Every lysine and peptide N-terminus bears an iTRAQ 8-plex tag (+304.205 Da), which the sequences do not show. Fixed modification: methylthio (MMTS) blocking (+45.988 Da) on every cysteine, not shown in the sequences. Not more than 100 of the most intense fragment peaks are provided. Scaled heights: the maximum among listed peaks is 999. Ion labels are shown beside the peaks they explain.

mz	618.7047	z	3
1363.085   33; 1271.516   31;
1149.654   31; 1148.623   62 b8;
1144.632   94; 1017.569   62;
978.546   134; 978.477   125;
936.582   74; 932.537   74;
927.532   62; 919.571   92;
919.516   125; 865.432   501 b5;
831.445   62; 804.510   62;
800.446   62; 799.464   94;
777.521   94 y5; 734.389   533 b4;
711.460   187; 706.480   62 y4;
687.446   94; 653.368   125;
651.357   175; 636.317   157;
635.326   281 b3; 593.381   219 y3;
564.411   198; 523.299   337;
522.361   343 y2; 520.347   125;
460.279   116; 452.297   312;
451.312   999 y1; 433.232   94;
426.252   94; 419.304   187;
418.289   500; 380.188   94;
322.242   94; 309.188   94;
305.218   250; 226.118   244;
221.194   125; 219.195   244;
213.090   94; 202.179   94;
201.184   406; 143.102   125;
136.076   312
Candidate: DTNVMLVALAAK
Reliability: high
Lower-ranked matches: none
PTMs: only the fixed ones | Molecular formula: C68[13C]14H144N20[15N]2O23S | Organism: Homo sapiens

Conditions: Taxon: Homo sapiens. The sample: strain: Calu-3; material: cells. The protease here was trypsin. Recorded on TripleTOF 5600.